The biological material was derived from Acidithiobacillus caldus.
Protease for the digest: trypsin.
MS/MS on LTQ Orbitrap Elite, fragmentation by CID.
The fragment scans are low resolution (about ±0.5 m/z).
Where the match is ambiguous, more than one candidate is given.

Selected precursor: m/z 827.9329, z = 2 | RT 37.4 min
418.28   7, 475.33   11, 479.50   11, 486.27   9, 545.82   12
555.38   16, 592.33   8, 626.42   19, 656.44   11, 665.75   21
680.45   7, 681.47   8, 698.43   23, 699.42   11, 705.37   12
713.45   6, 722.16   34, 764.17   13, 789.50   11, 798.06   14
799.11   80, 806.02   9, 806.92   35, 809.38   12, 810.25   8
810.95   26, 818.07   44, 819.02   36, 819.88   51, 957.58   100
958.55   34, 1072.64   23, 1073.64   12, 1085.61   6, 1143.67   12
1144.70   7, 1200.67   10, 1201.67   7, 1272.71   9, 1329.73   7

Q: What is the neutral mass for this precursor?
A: 1653.851 Da, the result of (m/z minus 1.00728) times 2.

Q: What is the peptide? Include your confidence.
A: VLIEQDPAYAHATAR - secure, 99%

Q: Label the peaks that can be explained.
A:
y9 957.58
precursor-NH3^2+ 819.88
y9 isotope 958.55
y13^2+ 722.16
b6 698.43
y10 1072.64
y6 626.42
y5 555.38
y10 isotope 1073.64
y7 789.50
y12-H2O^2+ 656.44
y9^2+ 479.50
b6 isotope 699.42
y11 1200.67
b6-NH3 681.47
b6-H2O 680.45
y11 isotope 1201.67
y4 418.28
y12 1329.73